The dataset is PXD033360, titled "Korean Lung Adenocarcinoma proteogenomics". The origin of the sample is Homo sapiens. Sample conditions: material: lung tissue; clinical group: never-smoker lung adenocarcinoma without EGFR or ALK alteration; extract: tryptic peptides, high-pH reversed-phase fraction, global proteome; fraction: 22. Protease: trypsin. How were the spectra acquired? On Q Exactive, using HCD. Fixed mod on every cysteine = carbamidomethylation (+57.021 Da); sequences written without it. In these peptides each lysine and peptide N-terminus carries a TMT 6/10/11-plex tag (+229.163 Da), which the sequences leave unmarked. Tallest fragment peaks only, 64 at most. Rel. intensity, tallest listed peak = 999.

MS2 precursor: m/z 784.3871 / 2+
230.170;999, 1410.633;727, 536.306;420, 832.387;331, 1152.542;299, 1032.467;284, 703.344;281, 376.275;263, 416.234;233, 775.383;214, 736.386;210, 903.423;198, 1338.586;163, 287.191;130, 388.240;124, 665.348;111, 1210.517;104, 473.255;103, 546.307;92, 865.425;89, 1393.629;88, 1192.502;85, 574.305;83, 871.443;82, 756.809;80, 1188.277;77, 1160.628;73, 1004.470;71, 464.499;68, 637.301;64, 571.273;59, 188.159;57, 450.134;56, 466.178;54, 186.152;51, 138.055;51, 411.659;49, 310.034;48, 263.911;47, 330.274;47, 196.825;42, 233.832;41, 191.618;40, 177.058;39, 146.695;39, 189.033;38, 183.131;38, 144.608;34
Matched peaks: {"tag ion": 230.17, "b_1": 287.19, "y_1": 376.28, "a_2": 388.24, "b_2": 416.23, "b_3": 473.26, "y_2": 536.31, "a_4": 546.31, "b_4": 574.31, "y_3": 665.35, "b_5": 703.34, "y_4": 736.39, "prec-H2O++": 775.38, "b_6": 832.39, "y_5": 865.43, "b_7": 903.42, "a_8": 1004.47, "b_8": 1032.47, "y_8": 1152.54, "b_9": 1192.50}
Proposed sequence: GEGTEEAECK (prob. 0.99)
Mods: only the fixed ones | Explained intensity: 66% | Bonds covered: 9 of 9 | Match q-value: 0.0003 | Protein match: A-kinase anchor protein 12 (AKAP12, Q02952) | Protein positions: 1306-1315 | Protein's organism: Homo sapiens | Measured neutral mass: 1566.760 Da | Residues the ladder does not order: none